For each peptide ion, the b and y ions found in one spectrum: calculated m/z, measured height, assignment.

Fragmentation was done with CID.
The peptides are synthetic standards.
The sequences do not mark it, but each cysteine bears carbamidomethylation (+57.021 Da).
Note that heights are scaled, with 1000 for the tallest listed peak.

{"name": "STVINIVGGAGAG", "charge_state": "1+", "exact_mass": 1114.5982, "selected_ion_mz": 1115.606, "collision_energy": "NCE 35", "mz": [488.246, 601.330, 628.366, 715.373, 727.435, 784.456, 828.457, 841.478, 912.515, 927.526, 969.536, 1028.573, 1040.573], "intensity": [60, 20, 50, 60, 120, 50, 90, 80, 550, 60, 200, 20, 1000], "assignment": ["y7+", "y8+", "b6+", "y9+", "b7+", "b8+", "y10+", "b9+", "b10+", "y11+", "b11+", "y12+", "b12+"]}

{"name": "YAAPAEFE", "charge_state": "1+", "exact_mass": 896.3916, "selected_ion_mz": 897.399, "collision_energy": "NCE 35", "mz": [474.235, 592.261, 603.277, 663.298, 750.346], "intensity": [20, 1000, 240, 320, 370], "assignment": ["b5+", "y5+", "b6+", "y6+", "b7+"]}

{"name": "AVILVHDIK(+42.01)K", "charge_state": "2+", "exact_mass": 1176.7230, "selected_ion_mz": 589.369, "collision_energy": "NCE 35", "mz": [171.113, 284.197, 317.218, 341.698, 391.232, 397.281, 430.302, 431.263, 447.774, 496.349, 504.316, 516.316, 545.329, 553.850, 633.408, 682.388, 748.435, 781.457, 861.519, 894.541, 1007.625, 1031.625], "intensity": [30, 340, 160, 90, 130, 390, 280, 50, 270, 230, 840, 40, 410, 140, 210, 1000, 240, 760, 200, 450, 190, 360], "assignment": ["b2+", "b3+", "y2+", "y5++", "y6++", "b4+", "y3+", "b8++", "y7++", "b5+", "y8++", "b9++", "y4+", "y9++", "b6+", "y5+", "b7+", "y6+", "b8+", "y7+", "y8+", "b9+"]}

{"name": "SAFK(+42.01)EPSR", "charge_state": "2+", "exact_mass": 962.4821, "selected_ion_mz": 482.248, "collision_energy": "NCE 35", "mz": [159.076, 175.119, 262.151, 306.145, 329.680, 359.204, 403.214, 438.732, 488.246, 605.293, 658.352, 805.420], "intensity": [30, 10, 20, 60, 20, 270, 1000, 40, 250, 120, 260, 160], "assignment": ["b2+", "y1+", "y2+", "b3+", "y5++", "y3+", "y6++", "y7++", "y4+", "b5+", "y5+", "y6+"]}

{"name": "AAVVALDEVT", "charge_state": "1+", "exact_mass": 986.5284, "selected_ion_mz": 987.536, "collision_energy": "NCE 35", "mz": [412.255, 525.340, 640.366, 647.325, 746.393, 769.409, 868.477], "intensity": [10, 50, 50, 20, 10, 400, 1000], "assignment": ["b5+", "b6+", "b7+", "y6+", "y7+", "b8+", "b9+"]}